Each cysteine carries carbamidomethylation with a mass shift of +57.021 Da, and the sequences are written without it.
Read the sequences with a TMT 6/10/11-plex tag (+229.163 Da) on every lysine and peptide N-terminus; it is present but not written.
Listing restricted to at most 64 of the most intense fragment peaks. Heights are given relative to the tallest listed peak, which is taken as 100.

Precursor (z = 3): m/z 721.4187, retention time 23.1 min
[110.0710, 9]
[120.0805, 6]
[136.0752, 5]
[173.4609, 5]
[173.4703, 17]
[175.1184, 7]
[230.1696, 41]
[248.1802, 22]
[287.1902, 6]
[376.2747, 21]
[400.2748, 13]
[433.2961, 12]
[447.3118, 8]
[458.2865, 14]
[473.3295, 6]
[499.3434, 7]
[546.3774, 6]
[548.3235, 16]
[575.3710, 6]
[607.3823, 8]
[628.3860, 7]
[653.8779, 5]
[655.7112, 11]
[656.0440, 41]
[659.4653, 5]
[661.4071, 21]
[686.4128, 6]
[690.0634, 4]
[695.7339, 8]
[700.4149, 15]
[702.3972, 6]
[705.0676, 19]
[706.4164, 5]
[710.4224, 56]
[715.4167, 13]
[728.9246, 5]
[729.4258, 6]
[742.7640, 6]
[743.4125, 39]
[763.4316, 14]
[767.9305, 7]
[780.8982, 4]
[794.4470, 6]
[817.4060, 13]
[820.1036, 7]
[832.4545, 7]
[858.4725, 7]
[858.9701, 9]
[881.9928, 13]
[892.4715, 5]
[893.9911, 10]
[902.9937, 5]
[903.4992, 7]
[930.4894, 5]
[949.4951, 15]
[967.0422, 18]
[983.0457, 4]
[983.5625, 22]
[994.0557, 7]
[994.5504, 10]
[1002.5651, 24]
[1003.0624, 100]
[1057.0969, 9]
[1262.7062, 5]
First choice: GIVEDLKGEGMQAK (0.99)
Modifications: only the fixed ones
Formula: C86[13C]12H167N20[15N]3O28S
Precursor error: -2.0 ppm
Explained intensity: 42%
Annotation:
  376.2747 y1
  447.3118 y2
  575.3710 y3
  706.4164 y4
  763.4316 y5
  892.4715 y6
  949.4951 y7
  653.8779 y8 2+
  710.4224 y9 2+
  767.9305 y10 2+
  832.4545 y11 2+
  881.9928 y12 2+
  287.1902 b1
  400.2748 b2
  499.3434 b3
  628.3860 b4
  743.4125 b5
  607.3823 b7 2+
  700.4149 b9 2+
  728.9246 b10 2+
  794.4470 b11 2+
  858.4725 b12 2+
  893.9911 b13 2+
  715.4167 prec-H2O 3+
  230.1696 tag ion
  729.4258 b10 2+ isotope
  858.9701 b12 2+ isotope

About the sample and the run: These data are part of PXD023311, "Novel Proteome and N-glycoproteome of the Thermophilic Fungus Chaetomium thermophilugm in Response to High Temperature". The sample was obtained from Thermochaetoides thermophila. Conditions of this sample: strain: CGMCC 3.17990; material: mycelium; medium: CCM medium; time: 3 days growth; temperature: 30, 50 and 55 °C mixed in one TMT set; fraction: 3. Peptides were produced with trypsin as the protease. Note that the data were acquired on Q Exactive Plus with HCD fragmentation.